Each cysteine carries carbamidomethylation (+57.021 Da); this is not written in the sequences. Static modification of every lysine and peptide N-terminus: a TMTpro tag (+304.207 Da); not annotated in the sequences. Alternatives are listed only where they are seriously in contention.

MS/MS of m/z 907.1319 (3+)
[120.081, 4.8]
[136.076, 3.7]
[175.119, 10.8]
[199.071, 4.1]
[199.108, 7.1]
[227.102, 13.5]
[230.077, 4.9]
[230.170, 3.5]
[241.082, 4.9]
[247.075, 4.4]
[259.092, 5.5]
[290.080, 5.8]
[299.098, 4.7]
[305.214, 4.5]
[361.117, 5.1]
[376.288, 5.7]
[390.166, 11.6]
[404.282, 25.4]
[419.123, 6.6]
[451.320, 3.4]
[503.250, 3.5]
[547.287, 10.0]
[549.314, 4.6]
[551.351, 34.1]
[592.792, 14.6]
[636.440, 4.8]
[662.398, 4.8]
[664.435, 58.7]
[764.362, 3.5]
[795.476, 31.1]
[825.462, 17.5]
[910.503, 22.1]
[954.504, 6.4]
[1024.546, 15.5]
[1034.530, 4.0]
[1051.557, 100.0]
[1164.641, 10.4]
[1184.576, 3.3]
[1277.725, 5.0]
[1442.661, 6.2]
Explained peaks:
1051.557 y(8)
664.435 b(3)
551.351 b(2)
795.476 b(4)
404.282 b(1)
910.503 b(5)
825.462 y(6)
1024.546 b(6)
227.102 internal-PE
390.166 internal-PEY
175.119 y(1)
1164.641 y(9)
199.108 internal-PE-CO
419.123 internal-CEE
954.504 y(7)
1442.661 b(9)
290.080 internal-CE
376.288 a(1)
259.092 internal-EE
361.117 internal-MDN
1277.725 y(10)
241.082 internal-EE-H2O
230.077 internal-DN
636.440 a(3)
120.081 imm(F)
662.398 y(5)
549.314 y(4)
305.214 intact tag
247.075 internal-MD
1034.530 y(8)-NH3
136.076 imm(Y)
764.362 internal-PEYLNF
503.250 internal-IPEY
1184.576 b(7)
Likeliest peptide: VFIMDNCEELIPEYLNFIR
Est. probability: 99%
Precursor mass error: +0.6 ppm | Matched intensity: 92% | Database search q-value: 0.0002 | Source protein: Heat shock protein HSP 90-alpha (Hsp90aa1, P07901) | Protein's organism: Mus musculus | Neutral mass: 2718.374 Da | Order not fixed by the main ion series: N16-I18

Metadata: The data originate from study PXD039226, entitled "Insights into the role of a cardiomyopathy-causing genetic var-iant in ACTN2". The sample was prepared from Mus musculus. The study asks how the cardiomyopathy-causing Actn2 p.Met228Thr missense variant affects the developing heart, using homozygous mouse embryos, which die before birth. Ventricles from wild-type and homozygous E15.5 embryos (6 per group) were compared by TMT-labelled quantitative proteomics, multiplexed in a single run. Sample details: strain: C57BL/6J; material: embryonic heart ventricle; time: embryonic day 15.5; multiplexed genotypes: wild type and homozygous Actn2 p.Met228Thr (6 each). Enzyme used for proteolysis: trypsin. Instrument used: Q Exactive HF.